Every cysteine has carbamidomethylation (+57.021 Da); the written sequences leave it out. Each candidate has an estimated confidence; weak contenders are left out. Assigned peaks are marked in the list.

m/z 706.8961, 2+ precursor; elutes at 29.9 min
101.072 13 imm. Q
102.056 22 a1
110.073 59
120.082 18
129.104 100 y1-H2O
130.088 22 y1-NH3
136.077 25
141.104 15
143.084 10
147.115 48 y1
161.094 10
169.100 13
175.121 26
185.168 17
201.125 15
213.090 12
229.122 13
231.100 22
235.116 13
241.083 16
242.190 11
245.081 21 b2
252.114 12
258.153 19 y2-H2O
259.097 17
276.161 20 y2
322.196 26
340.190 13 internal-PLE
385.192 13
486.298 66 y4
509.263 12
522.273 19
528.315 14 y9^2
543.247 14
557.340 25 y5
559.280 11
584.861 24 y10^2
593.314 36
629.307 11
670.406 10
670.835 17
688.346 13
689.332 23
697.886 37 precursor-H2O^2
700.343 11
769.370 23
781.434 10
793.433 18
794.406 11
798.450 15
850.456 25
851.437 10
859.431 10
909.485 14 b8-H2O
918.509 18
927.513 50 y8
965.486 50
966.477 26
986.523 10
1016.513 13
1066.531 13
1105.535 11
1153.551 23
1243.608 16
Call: EDLKEQLAPLEK, confident
PTMs: none
Molecular formula: C62H105N15O22
Calculated mass: 1411.7559 Da
Precursor mass error: +15.4 ppm
Matched intensity: 38%
Bond coverage: 7 of 11
Protein match: Calcium uniporter protein, mitochondrial (MCU, Q8NE86)
Protein positions: 208-219
Observed mass: 1411.778 Da
Termini: one end was not made by the enzyme
Stretches of unproven order: E1-D2, E5-L7, P9-L10

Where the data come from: The sample was prepared from Homo sapiens. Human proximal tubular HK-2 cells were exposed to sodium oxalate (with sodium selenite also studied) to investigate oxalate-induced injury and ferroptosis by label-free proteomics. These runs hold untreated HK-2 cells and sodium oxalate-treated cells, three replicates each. For digestion, trypsin was used. Instrument: Q Exactive (fragmentation by HCD).